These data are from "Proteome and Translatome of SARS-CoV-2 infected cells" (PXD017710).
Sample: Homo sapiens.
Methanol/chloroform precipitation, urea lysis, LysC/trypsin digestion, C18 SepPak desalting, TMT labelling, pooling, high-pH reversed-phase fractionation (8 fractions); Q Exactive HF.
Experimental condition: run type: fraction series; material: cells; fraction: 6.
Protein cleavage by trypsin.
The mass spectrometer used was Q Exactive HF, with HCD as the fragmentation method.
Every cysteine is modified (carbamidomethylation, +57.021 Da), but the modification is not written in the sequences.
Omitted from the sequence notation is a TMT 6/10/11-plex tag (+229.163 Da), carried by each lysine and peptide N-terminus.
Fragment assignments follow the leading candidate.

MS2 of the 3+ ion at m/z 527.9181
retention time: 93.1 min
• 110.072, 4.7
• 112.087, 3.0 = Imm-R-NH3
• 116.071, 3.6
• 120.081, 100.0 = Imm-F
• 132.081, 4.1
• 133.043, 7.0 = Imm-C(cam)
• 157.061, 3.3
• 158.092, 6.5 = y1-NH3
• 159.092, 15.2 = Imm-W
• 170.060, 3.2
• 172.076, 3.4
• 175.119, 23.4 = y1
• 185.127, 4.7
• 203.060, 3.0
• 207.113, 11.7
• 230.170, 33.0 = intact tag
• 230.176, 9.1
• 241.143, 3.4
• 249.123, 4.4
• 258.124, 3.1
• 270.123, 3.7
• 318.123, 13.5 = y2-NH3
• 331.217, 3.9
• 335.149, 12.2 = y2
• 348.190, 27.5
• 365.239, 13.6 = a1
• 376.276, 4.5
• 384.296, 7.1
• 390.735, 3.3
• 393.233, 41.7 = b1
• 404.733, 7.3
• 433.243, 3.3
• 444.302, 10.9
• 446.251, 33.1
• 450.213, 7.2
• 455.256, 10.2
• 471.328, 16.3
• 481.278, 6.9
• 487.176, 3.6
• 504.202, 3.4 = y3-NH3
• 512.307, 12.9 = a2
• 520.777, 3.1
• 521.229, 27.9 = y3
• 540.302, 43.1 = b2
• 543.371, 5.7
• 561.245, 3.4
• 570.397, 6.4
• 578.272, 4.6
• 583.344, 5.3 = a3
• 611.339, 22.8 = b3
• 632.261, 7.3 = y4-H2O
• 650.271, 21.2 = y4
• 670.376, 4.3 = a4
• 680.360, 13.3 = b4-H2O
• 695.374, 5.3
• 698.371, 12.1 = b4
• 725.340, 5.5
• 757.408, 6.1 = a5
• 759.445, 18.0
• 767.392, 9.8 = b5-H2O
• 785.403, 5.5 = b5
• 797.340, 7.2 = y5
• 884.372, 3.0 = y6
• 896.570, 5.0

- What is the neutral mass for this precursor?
  The value is 1580.732 Da, the product of (m/z − 1.00728) and 3.

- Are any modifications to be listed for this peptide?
  No reportable modification.

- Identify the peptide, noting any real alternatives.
  YFASSFEWCR (confidence 99%)

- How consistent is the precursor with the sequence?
  Calculated m/z 527.9168 implies an error of +2.5 ppm.

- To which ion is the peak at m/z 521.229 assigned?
  The ion y3 accounts for m/z 521.229: the last 3 residues (WCR), charge 1+.

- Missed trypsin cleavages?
  Count: 0.